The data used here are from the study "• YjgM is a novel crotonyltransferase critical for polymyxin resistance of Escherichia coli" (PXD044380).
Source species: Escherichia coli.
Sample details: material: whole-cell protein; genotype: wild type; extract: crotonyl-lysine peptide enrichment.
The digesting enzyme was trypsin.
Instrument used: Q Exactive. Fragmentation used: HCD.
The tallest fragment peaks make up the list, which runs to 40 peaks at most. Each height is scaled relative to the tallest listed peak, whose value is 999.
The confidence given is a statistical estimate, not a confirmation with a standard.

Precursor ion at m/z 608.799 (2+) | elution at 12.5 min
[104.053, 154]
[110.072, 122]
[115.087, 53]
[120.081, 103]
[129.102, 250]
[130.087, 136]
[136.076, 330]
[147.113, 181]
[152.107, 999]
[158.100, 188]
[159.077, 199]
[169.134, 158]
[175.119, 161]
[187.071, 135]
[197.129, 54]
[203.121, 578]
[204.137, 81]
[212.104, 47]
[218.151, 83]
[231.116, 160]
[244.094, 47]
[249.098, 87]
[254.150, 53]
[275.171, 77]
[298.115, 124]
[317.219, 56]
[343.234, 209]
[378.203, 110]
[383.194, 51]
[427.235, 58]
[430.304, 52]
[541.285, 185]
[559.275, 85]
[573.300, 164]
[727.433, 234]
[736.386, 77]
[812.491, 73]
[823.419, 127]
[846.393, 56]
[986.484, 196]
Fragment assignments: 147.11 [y1+], 343.23 [y2+], 736.39 [y5+], 823.42 [y6+], 986.48 [y7+], 231.12 [b2+], 129.10 [y1-H2O+], 130.09 [y1-NH3+], 203.12 [a2+], 104.05 [M immonium], 136.08 [Y immonium]
Possible sequences:
  MVYSYTEK(+68.03)K - 99%
PTMs: crotonylation on K8 | Molecular formula: C56H85N11O17S | Calculated mass: 1215.5846 Da | Intensity explained: 38% | Bonds covered: 5 of 8 | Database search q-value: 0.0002 | Protein match: DNA-directed RNA polymerase subunit beta (rpoB, P0A8V4) | Protein positions: 1-9 | Species: Escherichia coli | Neutral mass: 1215.583 Da | Order not shown by the fragments: M1-V2, Y5-E7